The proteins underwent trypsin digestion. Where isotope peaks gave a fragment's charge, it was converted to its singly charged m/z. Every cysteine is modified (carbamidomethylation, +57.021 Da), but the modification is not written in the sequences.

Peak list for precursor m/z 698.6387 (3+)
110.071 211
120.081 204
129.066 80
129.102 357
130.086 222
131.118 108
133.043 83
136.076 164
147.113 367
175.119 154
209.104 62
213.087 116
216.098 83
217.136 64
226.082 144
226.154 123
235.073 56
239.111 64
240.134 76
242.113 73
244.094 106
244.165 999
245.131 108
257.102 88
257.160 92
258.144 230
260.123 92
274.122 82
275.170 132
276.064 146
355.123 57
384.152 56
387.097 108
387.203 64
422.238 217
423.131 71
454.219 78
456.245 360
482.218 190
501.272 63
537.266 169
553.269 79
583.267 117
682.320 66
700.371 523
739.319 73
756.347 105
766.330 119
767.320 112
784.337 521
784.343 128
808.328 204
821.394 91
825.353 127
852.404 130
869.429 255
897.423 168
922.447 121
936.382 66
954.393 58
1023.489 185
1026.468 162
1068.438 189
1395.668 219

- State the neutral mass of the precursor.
  2092.894 Da, the result of (m/z minus 1.00728) times 3.

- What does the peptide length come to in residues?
  17 amino acid residues.

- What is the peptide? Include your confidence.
  LCAHTSNLENEQCDFQK [99%]

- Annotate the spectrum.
  147.113 y1
275.170 y2
422.238 y3
537.266 y4
825.353 y6
954.393 y7
1068.438 y8
274.122 b2
482.218 b4
583.267 b5
784.343 b7
897.423 b8
1026.468 b9
129.102 y1-18
130.086 y1-17
257.160 y2-18
258.144 y2-17
808.328 y6-17
936.382 y7-18
766.330 b7-18
767.320 b7-17
454.219 a4
756.347 a7
869.429 a8
423.131 CDF internal
110.071 imm H
120.081 imm F
133.043 imm C(cam)

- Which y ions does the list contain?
  y1, y2, y3, y4, y6, y7 and y8.

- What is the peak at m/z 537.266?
  The signal at m/z 537.266 corresponds to y4, namely the last 4 residues (DFQK), charge 1+.

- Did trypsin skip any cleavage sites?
  Zero missed sites.

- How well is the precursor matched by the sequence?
  Computed m/z 698.6387, giving 0.0 ppm error.